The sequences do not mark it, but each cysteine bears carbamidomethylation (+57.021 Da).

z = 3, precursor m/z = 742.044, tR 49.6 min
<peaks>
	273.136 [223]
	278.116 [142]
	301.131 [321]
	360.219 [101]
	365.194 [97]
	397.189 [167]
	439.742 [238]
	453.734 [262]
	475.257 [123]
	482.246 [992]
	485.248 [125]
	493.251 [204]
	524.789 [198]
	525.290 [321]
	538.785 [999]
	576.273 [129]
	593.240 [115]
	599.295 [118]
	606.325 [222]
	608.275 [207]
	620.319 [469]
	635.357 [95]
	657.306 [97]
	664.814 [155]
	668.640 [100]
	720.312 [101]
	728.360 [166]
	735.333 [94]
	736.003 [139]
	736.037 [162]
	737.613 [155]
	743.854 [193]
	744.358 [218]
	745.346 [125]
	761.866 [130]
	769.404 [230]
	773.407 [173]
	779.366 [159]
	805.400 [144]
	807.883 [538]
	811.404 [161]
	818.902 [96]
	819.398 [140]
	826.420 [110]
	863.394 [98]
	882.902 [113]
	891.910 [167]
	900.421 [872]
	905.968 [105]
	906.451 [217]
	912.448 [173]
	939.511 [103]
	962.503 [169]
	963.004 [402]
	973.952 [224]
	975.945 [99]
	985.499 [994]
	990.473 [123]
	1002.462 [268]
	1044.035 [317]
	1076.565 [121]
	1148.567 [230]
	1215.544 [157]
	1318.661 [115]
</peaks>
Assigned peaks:
m/z 360.219: y3 +NVK
m/z 475.257: y4 +D
m/z 773.407: y7 +ANI
m/z 985.499: y9 +PD
m/z 493.251: y9^2
m/z 1148.567: y10 +Y
m/z 1318.661: y12 +GI
m/z 728.360: y13^2 +H
m/z 905.968: y17^2
m/z 962.503: y18^2 +I
m/z 1044.035: y19^2 +Y
m/z 301.131: b2 +HY
m/z 485.248: b4 +IA
m/z 599.295: b5 +N
m/z 769.404: b7 +LG
m/z 906.451: b8 +H
m/z 453.734: b8^2
m/z 482.246: b9^2 +G
m/z 1076.565: b10 +I
m/z 538.785: b10^2
m/z 620.319: b11^2 +Y
m/z 761.866: b14^2 +PDA
m/z 818.902: b15^2 +N
m/z 273.136: a2
m/z 736.037: precursor-H2O^3
m/z 365.194: int LGHG
m/z 819.398: b15^2 13C
First choice: HYIANLGHGIYPDANIDNVK (almost certain, 99%)
Calculated monoisotopic mass: 2223.1073 Da; Explained intensity: 51%; Stretches of unproven order: L6-G7, P12-D13, N18-K20

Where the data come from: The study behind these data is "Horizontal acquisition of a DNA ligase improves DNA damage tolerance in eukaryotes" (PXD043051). The sample originates from Adineta vaga. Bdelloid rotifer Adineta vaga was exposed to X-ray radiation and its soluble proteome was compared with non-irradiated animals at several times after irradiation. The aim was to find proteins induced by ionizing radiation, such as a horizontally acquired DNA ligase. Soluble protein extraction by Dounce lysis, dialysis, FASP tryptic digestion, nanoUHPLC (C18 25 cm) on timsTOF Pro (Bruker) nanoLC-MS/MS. The proteins had been digested by trypsin. These spectra were measured on timsTOF Pro.